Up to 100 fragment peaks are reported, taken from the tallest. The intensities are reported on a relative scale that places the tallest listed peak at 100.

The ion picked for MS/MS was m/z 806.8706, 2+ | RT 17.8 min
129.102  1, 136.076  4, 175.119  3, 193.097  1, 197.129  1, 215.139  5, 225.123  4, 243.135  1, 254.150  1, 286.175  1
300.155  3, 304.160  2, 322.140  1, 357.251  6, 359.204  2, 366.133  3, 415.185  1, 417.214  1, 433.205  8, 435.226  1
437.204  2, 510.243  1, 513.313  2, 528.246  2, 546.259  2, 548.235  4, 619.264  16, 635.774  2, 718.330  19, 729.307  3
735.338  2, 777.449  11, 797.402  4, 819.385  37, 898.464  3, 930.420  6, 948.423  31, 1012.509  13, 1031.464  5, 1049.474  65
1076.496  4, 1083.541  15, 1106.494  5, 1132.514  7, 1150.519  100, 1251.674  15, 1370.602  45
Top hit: ELGYTTETVADEER
Conf.: 0.99
Modifications: none
Monoisotopic mass: 1611.7264 Da
Intensity explained: 78%
Neutral mass: 1611.727 Da
Peak assignments: 1150.519 y10; 1049.474 y9; 1370.602 y12; 819.385 y7; 948.423 y8; 718.330 y6; 619.264 y5; 433.205 y3; 1132.514 y10-18; 930.420 y8-18; 215.139 a2; 1031.464 y9-18; 225.123 b2-18; 136.076 immonium Y; 548.235 y4; 300.155 b3; 175.119 y1; 304.160 y2; 546.259 b5-18; 243.135 b2; 415.185 internal VADE; 435.226 internal LGYT; 322.140 internal GYT

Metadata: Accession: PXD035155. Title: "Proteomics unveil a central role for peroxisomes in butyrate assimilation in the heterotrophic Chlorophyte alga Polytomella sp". Source species: Polytomella sp. SAG 198.80. Experimental condition: strain: SAG 198.80; material: cells; medium: HBP medium with butyrate (1 gC/L); time: exponential growth phase. The proteins underwent trypsin digestion. Which instrument? Q Exactive HF.